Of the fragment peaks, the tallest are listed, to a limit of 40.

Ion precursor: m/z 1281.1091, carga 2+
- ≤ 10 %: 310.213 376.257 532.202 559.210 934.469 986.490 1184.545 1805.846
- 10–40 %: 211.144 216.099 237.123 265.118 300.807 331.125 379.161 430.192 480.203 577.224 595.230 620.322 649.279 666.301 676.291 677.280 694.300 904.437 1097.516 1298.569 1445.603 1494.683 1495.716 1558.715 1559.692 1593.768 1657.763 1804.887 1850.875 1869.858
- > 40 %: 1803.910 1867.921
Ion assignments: [(376.257, "y3"), (620.322, "y5"), (1097.516, "y9"), (1184.545, "y10"), (1298.569, "y11"), (1445.603, "y12"), (1558.715, "y13"), (1657.763, "y14"), (1867.921, "y16"), (934.469, "y16²⁺"), (265.118, "b2"), (379.161, "b3"), (480.203, "b4"), (595.230, "b5"), (694.300, "b6"), (904.437, "b8"), (1803.910, "y16-CH4SO"), (1850.875, "y16-NH3"), (577.224, "b5-H2O"), (676.291, "b6-H2O"), (677.280, "b6-NH3"), (986.490, "b9-NH3"), (1593.768, "b14-H2O"), (237.123, "a2"), (211.144, "internal-PL"), (216.099, "internal-NT"), (310.213, "internal-VPL"), (331.125, "internal-NTD"), (430.192, "internal-NTDV")]
Candidate sequences:
  TYNTDVPLVLM(ox)NSFNTDEDTKK: 0.99
PTMs: oxidation on M11 | Calculated mass: 2560.2003 Da | Error: +1.3 ppm | Bond coverage: 13 of 21 | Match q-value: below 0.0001 | Species: Rattus norvegicus | Neutral mass: 2560.204 Da

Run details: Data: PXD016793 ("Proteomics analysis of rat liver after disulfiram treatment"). Sampled organism(s): Rattus norvegicus. Recorded for this sample: strain: Sprague-Dawley; material: liver; treatment: disulfiram; dose: 100 mg/kg body weight; medium: standard diet; time: 12 weeks. Proteolytic enzyme: trypsin. The spectra come from Q Exactive, and fragmentation was by HCD.